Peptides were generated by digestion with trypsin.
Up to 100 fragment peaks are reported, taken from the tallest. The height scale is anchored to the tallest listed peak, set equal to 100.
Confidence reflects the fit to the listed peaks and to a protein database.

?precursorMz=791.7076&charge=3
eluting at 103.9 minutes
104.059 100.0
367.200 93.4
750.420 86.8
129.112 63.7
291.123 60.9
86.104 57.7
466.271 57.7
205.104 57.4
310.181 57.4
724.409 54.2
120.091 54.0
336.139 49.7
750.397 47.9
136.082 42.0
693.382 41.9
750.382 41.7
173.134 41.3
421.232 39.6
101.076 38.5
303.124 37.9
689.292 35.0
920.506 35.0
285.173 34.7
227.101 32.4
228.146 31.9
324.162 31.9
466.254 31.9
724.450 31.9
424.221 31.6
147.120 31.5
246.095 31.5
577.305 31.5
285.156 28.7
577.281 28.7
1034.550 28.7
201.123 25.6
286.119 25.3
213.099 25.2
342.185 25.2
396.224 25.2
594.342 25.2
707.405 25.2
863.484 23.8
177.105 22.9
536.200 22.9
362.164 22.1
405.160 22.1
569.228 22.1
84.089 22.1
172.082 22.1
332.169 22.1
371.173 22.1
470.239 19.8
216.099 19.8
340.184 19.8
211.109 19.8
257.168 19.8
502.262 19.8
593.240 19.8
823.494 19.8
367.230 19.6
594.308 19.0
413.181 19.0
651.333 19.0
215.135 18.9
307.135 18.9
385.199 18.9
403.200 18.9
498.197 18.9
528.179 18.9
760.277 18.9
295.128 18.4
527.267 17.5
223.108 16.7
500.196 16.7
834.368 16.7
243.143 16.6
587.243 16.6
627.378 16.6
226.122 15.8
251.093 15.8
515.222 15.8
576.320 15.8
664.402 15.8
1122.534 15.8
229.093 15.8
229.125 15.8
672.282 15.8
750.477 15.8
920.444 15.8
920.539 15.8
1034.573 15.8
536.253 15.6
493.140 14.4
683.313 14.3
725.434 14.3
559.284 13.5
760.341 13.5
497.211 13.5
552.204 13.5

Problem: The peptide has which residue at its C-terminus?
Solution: That is lysine (K).

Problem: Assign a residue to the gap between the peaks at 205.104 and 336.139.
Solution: Here the gap is 131.035, a match for methionine (M) with its residue mass of 131.040.

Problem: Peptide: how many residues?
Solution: The peptide is 23 residues long.

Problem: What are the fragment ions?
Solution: 310.181 (y2) | 367.200 (y3) | 466.271 (y4) | 594.308 (y5) | 693.382 (y6) | 750.420 (y7) | 863.484 (y8) | 920.506 (y9) | 1034.573 (y10) | 205.104 (b2) | 336.139 (b3) | 536.253 (b5) | 577.305 (y5-NH3) | 834.368 (b8-H2O) | 177.105 (a2) | 285.156 (internal NGI) | 286.119 (internal NNG) | 332.169 (internal MIS) | 342.185 (internal NGIG)

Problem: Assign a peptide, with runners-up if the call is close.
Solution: {"FGMISSQTNNGAMNGIGVQVGYK": "99%"}

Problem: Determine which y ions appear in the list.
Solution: y2, y3, y4, y5, y6, y7, y8, y9 and y10.

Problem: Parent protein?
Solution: Outer membrane protein HopM (hopM, A0A7G1HT06, Helicobacter pylori), residues 506 to 528; the same sequence is also encoded elsewhere (other genes: 5).

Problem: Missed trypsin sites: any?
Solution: Missed sites: 0.